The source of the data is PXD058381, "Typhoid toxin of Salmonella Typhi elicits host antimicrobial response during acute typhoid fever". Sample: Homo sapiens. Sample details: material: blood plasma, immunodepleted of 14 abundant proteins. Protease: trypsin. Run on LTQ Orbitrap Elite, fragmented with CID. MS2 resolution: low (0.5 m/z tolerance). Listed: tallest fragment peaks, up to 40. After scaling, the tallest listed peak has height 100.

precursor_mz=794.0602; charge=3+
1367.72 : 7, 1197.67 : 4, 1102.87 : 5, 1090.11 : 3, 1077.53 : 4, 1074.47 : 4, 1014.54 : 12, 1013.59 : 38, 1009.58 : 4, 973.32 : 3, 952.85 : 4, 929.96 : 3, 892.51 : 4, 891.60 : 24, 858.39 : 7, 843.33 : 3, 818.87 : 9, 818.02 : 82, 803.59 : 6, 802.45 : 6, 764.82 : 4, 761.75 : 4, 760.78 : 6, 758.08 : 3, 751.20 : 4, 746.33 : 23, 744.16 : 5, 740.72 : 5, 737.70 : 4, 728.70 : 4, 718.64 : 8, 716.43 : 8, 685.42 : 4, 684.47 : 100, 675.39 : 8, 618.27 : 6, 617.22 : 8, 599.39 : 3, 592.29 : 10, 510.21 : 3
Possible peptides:
- LLQDEFPGIPSPLDAAVEC(cam)H(ox)R [0.70]
Interpreted peaks:
592.29: y10^2
617.22: y4
675.39: y12-H2O^2
684.47: y12^2
716.43: y5
718.64: y19^3 or a6
746.33: b6
818.02: y15^2
843.33: b7
858.39: y7
891.60: y16^2
973.32: y8
1013.59: b9 or y18^2
1077.53: y19^2
1197.67: b11
1367.72: y12